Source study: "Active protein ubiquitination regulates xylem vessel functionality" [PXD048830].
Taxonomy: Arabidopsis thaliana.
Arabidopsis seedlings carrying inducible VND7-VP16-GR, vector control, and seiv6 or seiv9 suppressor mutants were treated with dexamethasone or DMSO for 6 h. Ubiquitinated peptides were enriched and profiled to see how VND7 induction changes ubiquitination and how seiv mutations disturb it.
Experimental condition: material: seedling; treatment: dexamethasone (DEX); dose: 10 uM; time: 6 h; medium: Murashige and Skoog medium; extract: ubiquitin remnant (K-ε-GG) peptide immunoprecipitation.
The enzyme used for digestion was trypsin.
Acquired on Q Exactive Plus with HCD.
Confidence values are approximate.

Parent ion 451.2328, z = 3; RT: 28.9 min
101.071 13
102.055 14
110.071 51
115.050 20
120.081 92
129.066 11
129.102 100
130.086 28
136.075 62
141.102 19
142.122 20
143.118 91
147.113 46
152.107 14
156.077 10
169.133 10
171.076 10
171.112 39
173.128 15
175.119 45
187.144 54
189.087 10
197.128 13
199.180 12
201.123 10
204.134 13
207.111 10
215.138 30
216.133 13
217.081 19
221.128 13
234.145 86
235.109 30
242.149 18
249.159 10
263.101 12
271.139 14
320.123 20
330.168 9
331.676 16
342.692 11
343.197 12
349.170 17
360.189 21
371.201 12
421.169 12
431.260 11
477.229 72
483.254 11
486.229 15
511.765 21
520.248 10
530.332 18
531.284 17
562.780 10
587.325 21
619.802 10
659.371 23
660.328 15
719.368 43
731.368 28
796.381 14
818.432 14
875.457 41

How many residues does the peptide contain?
12 residues long.

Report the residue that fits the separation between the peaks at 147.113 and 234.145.
A residue mass of 87.032, that of serine (S), matches the observed gap of 87.032.

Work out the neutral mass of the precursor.
1350.677 Da, found by subtracting 1.00728 from the m/z and multiplying the difference by 3.

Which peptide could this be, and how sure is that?
LTDFGVK[GG]GADSK (99%)

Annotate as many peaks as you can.
- F immonium, 120.081
- y1-H2O, 129.102
- y1-NH3, 130.086
- y1, 147.113
- a2, 187.144
- b2-H2O, 197.128
- b2, 215.138
- y2-H2O, 216.133
- y2, 234.145
- int(DFG), 320.123
- b3, 330.168
- y3, 349.170
- y6²⁺, 360.189
- int(K[GG]GA), 371.201
- int(TDFG), 421.169
- b4, 477.229
- int(K[GG]GAD), 486.229
- y9²⁺, 511.765
- y11²⁺, 619.802
- y6, 719.368
- y7, 818.432
- b7, 875.457

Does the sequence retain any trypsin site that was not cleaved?
No.